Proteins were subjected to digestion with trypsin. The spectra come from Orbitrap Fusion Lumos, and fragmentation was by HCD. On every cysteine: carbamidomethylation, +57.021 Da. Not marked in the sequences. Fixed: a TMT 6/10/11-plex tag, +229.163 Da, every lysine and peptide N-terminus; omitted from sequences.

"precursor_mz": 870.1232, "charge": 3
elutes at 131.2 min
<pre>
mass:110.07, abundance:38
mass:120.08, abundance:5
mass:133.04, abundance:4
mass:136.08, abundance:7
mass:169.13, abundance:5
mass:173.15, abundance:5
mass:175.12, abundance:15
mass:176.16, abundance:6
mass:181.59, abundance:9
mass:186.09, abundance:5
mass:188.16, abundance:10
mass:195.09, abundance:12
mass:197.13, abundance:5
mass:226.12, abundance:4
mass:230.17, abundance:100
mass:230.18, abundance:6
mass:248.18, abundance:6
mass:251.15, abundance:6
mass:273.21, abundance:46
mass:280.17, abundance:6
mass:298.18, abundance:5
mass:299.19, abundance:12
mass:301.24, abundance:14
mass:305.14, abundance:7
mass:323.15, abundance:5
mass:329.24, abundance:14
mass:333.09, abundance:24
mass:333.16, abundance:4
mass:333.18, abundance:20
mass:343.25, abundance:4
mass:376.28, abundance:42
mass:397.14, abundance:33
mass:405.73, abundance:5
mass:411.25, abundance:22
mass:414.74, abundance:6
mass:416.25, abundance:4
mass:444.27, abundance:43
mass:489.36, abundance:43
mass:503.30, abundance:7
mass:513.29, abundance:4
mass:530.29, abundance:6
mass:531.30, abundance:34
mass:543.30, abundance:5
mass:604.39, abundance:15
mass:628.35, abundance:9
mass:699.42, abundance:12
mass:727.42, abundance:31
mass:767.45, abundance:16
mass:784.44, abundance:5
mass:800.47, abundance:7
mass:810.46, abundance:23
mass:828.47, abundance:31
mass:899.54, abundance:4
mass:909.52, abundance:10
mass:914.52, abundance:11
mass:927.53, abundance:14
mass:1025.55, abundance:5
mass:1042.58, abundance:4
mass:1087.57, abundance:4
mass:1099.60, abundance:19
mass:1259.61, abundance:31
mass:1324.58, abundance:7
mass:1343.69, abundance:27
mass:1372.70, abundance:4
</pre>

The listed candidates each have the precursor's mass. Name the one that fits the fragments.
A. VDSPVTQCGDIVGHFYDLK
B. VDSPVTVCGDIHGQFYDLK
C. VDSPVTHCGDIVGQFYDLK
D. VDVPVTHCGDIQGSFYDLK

Candidate B: VDSPVTVCGDIHGQFYDLK.

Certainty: near certain
Fragment annotation: 110.07 (immonium H), 120.08 (immonium F), 133.04 (immonium C(cam)), 136.08 (immonium Y), 169.13 (internal PV-CO), 186.09 (internal GQ), 195.09 (internal HG), 197.13 (internal PV), 230.17 (tag ion), 251.15 (internal IH), 280.17 (internal PVT-H2O), 298.18 (internal PVT), 301.24 (a1), 323.15 (internal HGQ), 329.24 (b1), 333.09 (internal CGD), 333.16 (internal GQF), 376.28 (y1), 444.27 (b2), 489.36 (y2), 503.30 (a3), 513.29 (b3-H2O), 531.30 (b3), 604.39 (y3), 628.35 (b4), 699.42 (a5), 727.42 (b5), 767.45 (y4), 800.47 (a6), 810.46 (b6-H2O), 828.47 (b6), 899.54 (a7), 909.52 (b7-H2O), 914.52 (y5), 927.53 (b7), 1025.55 (y6-NH3), 1042.58 (y6), 1087.57 (b8), 1099.60 (y7), 1259.61 (b10), 1372.70 (b11)